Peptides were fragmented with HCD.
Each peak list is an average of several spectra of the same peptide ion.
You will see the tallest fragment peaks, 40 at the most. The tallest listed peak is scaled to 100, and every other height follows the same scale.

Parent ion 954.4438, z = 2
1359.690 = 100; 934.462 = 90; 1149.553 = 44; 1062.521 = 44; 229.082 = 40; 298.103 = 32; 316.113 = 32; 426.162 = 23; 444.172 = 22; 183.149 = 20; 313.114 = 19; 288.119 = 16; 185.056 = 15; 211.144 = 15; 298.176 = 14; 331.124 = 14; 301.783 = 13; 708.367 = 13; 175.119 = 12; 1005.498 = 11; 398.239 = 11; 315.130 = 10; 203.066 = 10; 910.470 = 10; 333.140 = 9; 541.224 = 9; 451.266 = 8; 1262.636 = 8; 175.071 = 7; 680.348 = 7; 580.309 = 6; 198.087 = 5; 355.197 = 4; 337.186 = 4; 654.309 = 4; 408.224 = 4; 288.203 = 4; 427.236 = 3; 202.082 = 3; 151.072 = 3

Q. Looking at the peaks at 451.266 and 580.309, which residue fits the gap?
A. Gap of 129.043 observed, consistent with residue mass 129.043 for glutamate (E).

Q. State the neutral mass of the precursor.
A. M = (m/z − 1.00728) × 2 = 1906.873 Da.

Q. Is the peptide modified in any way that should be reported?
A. Yes, the peptide bears oxidation on M1.

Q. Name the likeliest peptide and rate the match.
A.
1. M(ox)ADSQPLSGAPEGAEYLR - 0.99

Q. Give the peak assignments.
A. 1359.690 -> y13; 934.462 -> y8; 1149.553 -> y11; 1062.521 -> y10; 183.149 -> int(PL-CO); 313.114 -> int(DSQ-H2O); 185.056 -> int(DS-H2O); 211.144 -> int(PL); 298.176 -> int(PLS); 331.124 -> int(DSQ); 708.367 -> y6; 175.119 -> y1; 1005.498 -> y9; 203.066 -> int(DS); 451.266 -> y3; 1262.636 -> y12; 175.071 -> int(DS-CO); 680.348 -> y13²⁺; 580.309 -> y4; 355.197 -> int(PLSG); 288.203 -> y2

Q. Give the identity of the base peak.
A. The ion y13 accounts for m/z 1359.690: the last 13 residues (PLSGAPEGAEYLR), charge 1+.